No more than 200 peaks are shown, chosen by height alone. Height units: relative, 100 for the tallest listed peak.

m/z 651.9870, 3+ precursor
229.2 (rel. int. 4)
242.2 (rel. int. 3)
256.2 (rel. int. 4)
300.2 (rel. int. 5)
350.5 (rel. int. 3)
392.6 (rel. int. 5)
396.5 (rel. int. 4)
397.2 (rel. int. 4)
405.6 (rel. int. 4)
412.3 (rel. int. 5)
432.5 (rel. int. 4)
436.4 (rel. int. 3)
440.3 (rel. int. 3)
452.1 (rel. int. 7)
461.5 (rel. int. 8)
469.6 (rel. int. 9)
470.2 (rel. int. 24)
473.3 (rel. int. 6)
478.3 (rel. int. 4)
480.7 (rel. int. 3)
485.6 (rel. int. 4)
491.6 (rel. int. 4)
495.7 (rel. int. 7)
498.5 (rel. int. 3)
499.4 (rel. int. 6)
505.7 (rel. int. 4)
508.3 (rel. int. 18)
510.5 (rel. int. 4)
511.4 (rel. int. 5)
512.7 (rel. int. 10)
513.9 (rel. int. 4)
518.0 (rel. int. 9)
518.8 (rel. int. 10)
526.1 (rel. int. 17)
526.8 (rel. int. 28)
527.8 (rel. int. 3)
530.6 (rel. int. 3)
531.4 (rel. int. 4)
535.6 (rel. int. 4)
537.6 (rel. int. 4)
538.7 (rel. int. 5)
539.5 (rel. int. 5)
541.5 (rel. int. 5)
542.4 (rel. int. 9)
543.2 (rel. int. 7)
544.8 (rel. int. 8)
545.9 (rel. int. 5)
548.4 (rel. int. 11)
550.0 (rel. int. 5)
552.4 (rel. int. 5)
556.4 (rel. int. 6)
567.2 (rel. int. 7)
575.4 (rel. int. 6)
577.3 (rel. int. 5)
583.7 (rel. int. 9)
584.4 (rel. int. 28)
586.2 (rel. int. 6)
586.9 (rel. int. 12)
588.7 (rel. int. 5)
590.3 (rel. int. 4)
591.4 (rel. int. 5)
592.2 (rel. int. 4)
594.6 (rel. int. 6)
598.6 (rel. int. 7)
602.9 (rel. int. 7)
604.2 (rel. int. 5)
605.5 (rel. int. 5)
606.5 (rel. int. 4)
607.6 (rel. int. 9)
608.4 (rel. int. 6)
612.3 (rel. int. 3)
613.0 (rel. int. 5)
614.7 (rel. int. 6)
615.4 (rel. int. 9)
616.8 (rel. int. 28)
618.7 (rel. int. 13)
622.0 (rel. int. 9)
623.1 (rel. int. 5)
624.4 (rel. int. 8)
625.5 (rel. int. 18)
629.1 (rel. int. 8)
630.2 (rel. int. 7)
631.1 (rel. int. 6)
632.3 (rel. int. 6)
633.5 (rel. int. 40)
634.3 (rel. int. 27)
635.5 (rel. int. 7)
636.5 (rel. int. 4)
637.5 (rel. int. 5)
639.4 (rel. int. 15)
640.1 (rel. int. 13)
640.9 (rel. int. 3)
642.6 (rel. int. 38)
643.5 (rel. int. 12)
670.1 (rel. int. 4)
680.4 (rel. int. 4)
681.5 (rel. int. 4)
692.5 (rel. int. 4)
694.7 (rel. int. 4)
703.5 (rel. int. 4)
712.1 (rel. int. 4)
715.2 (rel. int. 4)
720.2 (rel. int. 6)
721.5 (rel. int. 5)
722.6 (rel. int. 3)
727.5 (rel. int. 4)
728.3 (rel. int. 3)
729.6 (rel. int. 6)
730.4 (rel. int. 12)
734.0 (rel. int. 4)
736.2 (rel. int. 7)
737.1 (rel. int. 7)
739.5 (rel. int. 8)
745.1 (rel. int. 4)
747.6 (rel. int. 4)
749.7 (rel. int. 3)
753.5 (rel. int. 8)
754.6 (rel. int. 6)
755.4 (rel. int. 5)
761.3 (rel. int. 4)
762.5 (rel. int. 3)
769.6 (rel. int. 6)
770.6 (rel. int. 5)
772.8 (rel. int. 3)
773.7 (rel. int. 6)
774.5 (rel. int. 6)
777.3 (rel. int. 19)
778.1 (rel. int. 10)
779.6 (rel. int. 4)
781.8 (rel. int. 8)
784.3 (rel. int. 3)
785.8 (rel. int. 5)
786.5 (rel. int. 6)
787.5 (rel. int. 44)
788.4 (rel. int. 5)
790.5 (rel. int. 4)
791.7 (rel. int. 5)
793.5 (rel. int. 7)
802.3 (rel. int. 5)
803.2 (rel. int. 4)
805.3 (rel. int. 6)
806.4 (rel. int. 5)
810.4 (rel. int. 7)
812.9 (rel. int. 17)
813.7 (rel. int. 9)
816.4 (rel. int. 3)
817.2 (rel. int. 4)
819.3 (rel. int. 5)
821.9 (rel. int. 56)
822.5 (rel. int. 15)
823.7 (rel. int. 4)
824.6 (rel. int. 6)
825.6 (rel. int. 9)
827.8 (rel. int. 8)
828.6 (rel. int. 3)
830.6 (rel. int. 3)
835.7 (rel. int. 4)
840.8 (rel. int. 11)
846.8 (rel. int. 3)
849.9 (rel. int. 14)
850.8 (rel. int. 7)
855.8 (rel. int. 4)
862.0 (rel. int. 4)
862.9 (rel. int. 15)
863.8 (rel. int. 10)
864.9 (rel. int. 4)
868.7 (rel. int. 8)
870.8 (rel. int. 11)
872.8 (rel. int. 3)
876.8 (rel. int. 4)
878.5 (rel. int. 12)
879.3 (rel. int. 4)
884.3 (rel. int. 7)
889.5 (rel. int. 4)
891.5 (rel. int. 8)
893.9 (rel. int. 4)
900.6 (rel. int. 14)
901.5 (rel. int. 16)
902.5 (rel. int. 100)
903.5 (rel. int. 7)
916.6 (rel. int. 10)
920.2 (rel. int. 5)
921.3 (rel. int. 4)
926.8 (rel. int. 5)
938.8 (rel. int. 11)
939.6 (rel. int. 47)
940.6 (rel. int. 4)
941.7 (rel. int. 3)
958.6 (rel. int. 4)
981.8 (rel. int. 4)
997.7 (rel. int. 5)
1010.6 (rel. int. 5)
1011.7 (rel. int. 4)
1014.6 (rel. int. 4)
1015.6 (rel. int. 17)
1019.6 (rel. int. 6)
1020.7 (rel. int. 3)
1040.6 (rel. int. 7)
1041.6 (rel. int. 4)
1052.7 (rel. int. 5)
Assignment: K(+8.01)YPEVNAEIDGDDMITK(+8.01) (prob. 0.99)
Mods: a heavy SILAC label on K1 and a heavy SILAC label on K17; Chemical formula: C71[13C]12H132N16[15N]4O31S; Taxon: Staphylococcus aureus; Observed mass: 1952.939 Da
Annotation: 461.5 b8-H2O++ | 470.2 b8++ | 508.3 y9++ or b4-H2O+ | 518.0 b9-H2O++ | 526.8 b9++ | 584.4 b10++ | 615.4 y5+ | 625.5 b5+ | 730.4 y6+ | 739.5 b6+ | 787.5 y7+ | 788.4 y7+ isotope | 849.9 b15++ | 891.5 b16-H2O++ | 900.6 b16++ or y16-H2O++ | 902.5 y8+ | 903.5 y8+ isotope | 939.6 b8+ | 940.6 b8+ isotope | 1015.6 y9+

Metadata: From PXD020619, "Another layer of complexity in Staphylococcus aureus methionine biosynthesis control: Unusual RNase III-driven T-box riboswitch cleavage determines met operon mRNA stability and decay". Sample species: Staphylococcus aureus subsp. aureus str. Newman. Digestion: trypsin. How were the ions fragmented? By CID. Low-resolution MS/MS; allow 0.5 m/z on fragment masses.